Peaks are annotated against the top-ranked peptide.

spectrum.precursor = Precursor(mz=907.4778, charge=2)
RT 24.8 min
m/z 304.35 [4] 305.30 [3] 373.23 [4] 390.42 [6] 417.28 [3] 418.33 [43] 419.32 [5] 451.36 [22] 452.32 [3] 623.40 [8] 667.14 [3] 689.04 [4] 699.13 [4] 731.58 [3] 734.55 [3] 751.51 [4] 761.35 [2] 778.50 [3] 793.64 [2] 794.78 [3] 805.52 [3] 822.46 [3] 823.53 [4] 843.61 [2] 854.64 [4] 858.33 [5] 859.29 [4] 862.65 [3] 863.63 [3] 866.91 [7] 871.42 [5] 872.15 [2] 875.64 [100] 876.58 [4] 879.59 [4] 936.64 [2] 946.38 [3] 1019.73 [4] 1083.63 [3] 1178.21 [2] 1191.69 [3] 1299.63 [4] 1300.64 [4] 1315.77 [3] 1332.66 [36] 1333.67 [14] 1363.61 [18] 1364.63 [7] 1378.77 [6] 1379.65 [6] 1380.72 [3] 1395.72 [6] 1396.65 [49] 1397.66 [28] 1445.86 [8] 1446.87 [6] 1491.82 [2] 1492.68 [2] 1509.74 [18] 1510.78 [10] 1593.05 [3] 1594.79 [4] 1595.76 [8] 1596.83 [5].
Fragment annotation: 390.42 is a1; 418.33 is b1; 419.32 is b1 iso1; 451.36 is y1; 452.32 is y1 iso1; 623.40 is y3; 731.58 is b4; 751.51 is y4; 805.52 is y5-NH3; 822.46 is y5; 936.64 is y6; 1083.63 is y7; 1191.69 is b8; 1299.63 is y9; 1300.64 is y9 iso1; 1363.61 is b10; 1364.63 is b10 iso1; 1378.77 is y10-H2O; 1379.65 is y10-NH3; 1380.72 is y10-NH3 iso1; 1396.65 is y10; 1397.66 is y10 iso1
Top candidate: (itraq8)-LPSEM(ox)NAQGDK(itraq8) (99%)
PTMs: an iTRAQ 8-plex tag on the N-terminus, oxidation on M5 and an iTRAQ 8-plex tag on K11
Formula: C62[13C]14H128N20[15N]2O26S
Theoretical neutral mass: 1812.9501 Da
Mass error: -5.0 ppm
Intensity explained: 42%
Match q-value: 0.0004
Order taken from the database: S3-E4, G9-D10

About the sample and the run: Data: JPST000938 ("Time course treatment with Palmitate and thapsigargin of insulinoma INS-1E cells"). Taxon: Rattus rattus. Experimental condition: material: INS-1E insulinoma cells; strain: INS-1E. Protease used: trypsin. Acquisition: CID on LTQ Orbitrap Velos. Low-resolution MS/MS; allow 0.5 m/z on fragment masses.